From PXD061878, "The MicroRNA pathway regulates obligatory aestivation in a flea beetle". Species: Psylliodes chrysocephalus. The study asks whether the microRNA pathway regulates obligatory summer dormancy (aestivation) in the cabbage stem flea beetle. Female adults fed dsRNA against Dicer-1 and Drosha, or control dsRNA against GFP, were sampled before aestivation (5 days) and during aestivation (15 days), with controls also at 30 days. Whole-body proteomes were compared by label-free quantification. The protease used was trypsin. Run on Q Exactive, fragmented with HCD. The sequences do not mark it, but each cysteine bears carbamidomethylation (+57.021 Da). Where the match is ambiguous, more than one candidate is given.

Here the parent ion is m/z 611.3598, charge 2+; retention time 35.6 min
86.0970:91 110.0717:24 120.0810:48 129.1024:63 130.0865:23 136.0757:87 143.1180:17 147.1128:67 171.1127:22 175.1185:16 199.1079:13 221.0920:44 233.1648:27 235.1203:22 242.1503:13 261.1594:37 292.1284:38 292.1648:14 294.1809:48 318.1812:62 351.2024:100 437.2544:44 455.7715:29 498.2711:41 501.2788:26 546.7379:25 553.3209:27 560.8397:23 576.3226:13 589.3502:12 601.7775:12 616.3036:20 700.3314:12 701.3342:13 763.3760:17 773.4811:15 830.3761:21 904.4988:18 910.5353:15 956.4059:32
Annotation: 86.0970: immonium L/I, 110.0717: immonium H, 129.1024: y1-H2O, 130.0865: y1-NH3, 147.1128: y1, 171.1127: a2, 199.1079: b2, 294.1809: b3-H2O, 455.7715: y8 2+, 560.8397: y10 2+, 773.4811: y7, 910.5353: y8
Match: TPLHELALSIK
Est. probability: 90%
Mass error: -6.4 ppm | Cleavages seen: 5 of 10 | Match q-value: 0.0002 | From protein: RNA helicase (PSYICH_LOCUS7741, A0A9P0CNC9) | Observed mass: 1220.705 Da | Residues the ladder does not order: E5-I10